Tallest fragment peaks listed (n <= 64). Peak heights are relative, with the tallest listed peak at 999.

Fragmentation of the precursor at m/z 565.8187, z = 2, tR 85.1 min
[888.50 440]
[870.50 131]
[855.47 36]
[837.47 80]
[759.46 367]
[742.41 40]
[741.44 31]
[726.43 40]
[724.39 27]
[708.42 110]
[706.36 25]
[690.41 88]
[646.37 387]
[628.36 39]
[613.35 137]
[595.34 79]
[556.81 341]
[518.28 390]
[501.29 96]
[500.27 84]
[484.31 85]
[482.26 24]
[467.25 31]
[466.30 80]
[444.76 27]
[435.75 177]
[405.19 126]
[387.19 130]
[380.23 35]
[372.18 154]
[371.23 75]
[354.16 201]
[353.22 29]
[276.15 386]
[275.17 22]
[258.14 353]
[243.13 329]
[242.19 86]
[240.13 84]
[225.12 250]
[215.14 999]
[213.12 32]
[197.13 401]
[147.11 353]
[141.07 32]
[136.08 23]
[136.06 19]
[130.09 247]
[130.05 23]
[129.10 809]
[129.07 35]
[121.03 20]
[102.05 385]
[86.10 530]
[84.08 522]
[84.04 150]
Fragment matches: 147.11 y1 +K; 276.15 y2 +E; 405.19 y3 +E; 518.28 y4 +L; 646.37 y5 +K; 759.46 y6 +L; 380.23 y6++; 888.50 y7 +E; 444.76 y7++; 501.29 y8++ +L; 243.13 b2 +EL; 372.18 b3 +E; 613.35 b5 +LK; 726.43 b6 +L; 855.47 b7 +E; 129.10 y1-H2O; 130.09 y1-NH3; 258.14 y2-H2O; 387.19 y3-H2O; 500.27 y4-H2O; 628.36 y5-H2O; 741.44 y6-H2O; 371.23 y6-H2O++; 870.50 y7-H2O; 435.75 y7-H2O++; 225.12 b2-H2O; 354.16 b3-H2O; 467.25 b4-H2O; 595.34 b5-H2O; 708.42 b6-H2O; 837.47 b7-H2O; 102.05 a1; 215.14 a2; 556.81 precursor-H2O++; 242.19 internal LK; 484.31 internal LELK; 84.04 imm E-H2O; 84.08 imm K-NH3; 86.10 imm L/I
Putative peptide: ELELKLEEK [confident, 99%]
PTMs: none
Elemental formula: C50H87N11O18
Error: -0.2 ppm
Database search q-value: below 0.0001
Measured neutral mass: 1129.623 Da
Residues the ladder does not order: none

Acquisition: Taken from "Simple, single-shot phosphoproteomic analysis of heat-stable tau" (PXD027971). The study's record names Macaca mulatta and Rattus norvegicus. Sample details: material: dorsolateral prefrontal cortex; time: 15.5 years of age; age group: young; extract: heat-stable fraction, total lysate (unenriched). Proteolysis was carried out with trypsin. The peptides were measured on Q Exactive.